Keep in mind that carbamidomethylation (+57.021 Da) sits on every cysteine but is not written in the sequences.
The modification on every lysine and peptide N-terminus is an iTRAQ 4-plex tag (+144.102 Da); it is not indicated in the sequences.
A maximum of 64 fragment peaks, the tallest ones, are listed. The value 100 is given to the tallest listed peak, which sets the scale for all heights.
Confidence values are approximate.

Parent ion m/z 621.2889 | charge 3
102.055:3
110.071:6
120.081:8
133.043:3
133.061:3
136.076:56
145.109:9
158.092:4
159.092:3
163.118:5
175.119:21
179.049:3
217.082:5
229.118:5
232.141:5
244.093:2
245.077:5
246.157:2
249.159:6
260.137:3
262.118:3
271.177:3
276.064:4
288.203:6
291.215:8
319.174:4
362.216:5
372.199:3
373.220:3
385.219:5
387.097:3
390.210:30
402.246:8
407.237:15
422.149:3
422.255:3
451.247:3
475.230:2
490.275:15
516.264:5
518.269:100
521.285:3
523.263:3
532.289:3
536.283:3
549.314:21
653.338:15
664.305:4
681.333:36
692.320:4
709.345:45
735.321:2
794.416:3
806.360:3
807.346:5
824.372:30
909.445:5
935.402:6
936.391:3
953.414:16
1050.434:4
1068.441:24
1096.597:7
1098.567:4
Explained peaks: {"imm E": 102.055, "imm F": 120.081, "imm C(cam)": 133.043, "imm Y": 136.076, "cleaved tag": 145.109, "y_1-NH3": 158.092, "y_1": 175.119, "internal DE-CO": 217.082, "internal ID": 229.118, "b_1": 232.141, "internal DE": 245.077, "internal FN": 262.118, "y_2-NH3": 271.177, "internal N(deam)C": 276.064, "y_2": 288.203, "b_2": 319.174, "a_3": 362.216, "b_3-H2O": 372.199, "y_3-NH3": 385.219, "b_3": 390.210, "y_3": 402.246, "internal CFN": 422.149, "a_4": 490.275, "b_4": 518.269, "y_4-NH3": 532.289, "y_4": 549.314, "a_5": 653.338, "b_5-NH3": 664.305, "b_5": 681.333, "y_5-NH3": 692.320, "y_5": 709.345, "b_6": 794.416, "y_6-NH3": 807.346, "y_6": 824.372, "b_7": 909.445, "y_7-H2O": 935.402, "y_7-NH3": 936.391, "y_7": 953.414, "y_8-H2O": 1050.434, "y_8": 1068.441}
Candidate peptides:
* SSAQYIDEN(deam)CFNLR 99%
PTMs: deamidation on N9
Chemical formula: C76[13C]3H120N21[15N]O28S
Calculated mass: 1860.8434 Da
Matched intensity: 84%
Bonds covered: 13 of 13
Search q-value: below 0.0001
Protein: Tektin-5 (Tekt5, G5E8A8)
Protein positions: 258-271
Species: Mus musculus
Measured neutral mass: 1860.845 Da
Order not fixed by the main ion series: none

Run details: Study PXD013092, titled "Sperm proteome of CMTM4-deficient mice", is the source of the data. The sample was sourced from Mus musculus. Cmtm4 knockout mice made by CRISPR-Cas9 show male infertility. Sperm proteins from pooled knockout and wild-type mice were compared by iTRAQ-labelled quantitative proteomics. Sample conditions: material: sperm; itraq mix: Cmtm4 knockout and wild type. Protein digestion was performed with trypsin. MS instrument: Q Exactive.